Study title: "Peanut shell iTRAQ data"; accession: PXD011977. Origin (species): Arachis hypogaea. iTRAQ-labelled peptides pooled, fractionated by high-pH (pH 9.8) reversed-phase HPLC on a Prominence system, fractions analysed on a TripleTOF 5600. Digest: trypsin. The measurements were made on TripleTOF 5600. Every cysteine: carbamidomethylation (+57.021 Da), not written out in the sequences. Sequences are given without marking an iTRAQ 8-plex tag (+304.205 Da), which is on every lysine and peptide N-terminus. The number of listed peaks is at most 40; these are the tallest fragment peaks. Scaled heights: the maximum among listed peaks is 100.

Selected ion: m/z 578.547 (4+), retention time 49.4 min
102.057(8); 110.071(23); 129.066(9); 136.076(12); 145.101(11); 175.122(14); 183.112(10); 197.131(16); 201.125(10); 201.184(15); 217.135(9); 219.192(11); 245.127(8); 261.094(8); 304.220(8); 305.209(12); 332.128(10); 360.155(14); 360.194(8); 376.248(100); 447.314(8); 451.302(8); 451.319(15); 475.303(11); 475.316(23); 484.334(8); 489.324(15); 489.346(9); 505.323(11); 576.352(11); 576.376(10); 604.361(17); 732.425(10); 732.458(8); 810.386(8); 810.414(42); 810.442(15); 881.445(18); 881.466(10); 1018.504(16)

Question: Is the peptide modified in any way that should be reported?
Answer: Negative.

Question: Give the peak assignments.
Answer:
mz,ion
175.12,y1
810.41,y6
881.45,y7
1018.50,y8
376.25,b1
475.32,b2
604.36,b3
732.43,b4
576.38,a3
332.13,int(MEA)
360.16,int(VME)
110.07,imm. H
136.08,imm. Y
305.21,intact tag

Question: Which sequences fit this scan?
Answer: AVEQVMEAMHAPVYFER, confident

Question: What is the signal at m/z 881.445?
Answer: m/z 881.445 is identified as y7, representing the last 7 residues (APVYFER), charge 1+.

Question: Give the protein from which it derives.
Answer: Isopropylmalate dehydrogenase-like domain-containing protein (Ahy_B07g088947, A0A444YFZ8), residues 56 to 72 (not unique: other genes encoding it, 1).

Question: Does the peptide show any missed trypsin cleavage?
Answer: Missed sites: 0.